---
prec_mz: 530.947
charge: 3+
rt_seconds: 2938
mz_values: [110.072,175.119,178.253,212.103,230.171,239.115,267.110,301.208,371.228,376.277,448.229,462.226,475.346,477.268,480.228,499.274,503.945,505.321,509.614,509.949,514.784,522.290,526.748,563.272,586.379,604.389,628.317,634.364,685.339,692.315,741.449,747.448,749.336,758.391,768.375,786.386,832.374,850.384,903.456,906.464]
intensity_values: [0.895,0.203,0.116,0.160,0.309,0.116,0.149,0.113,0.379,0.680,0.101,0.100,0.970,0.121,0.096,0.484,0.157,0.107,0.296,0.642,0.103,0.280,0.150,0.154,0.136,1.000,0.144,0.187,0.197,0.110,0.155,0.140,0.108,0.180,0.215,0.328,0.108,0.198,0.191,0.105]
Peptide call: (tmt)-AM(ox)N(deam)EGTHEVK(tmt)
Confidence: 0.99
Chemical formula: C61[13C]8H113N15[15N]2O23S; Bond coverage: 8 of 9; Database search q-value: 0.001; Protein match: Methyl-accepting chemotaxis sensory transducer (Dhaf_2112, B8FS10); Protein positions: 460-469; Organism: Desulfitobacterium hafniense; Observed mass: 1589.819 Da; Residues whose order the peaks leave open: M2-N3
Identified fragments:
| m/z | ion |
|---|---|
| 376.277 | y1 |
| 475.346 | y2 |
| 604.389 | y3 |
| 741.449 | y4 |
| 371.228 | y4^2 |
| 514.784 | y7^2 |
| 301.208 | b1 |
| 563.272 | b3 |
| 692.315 | b4 |
| 749.336 | b5 |
| 850.384 | b6 |
| 586.379 | y3-18 |
| 499.274 | b3-64 |
| 628.317 | b4-64 |
| 685.339 | b5-64 |
| 786.386 | b6-64 |
| 832.374 | b6-18 |
| 509.614 | prec-64^3 |
| 239.115 | int TH |
| 267.110 | int HE |
| 110.072 | immonium H |
| 230.171 | intact tag |

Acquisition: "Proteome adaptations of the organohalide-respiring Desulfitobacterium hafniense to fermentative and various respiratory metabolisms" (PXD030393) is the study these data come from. Source species: Desulfitobacterium hafniense DCB-2. enzyme=trypsin. Instrument: Orbitrap Fusion Lumos; fragmentation: HCD.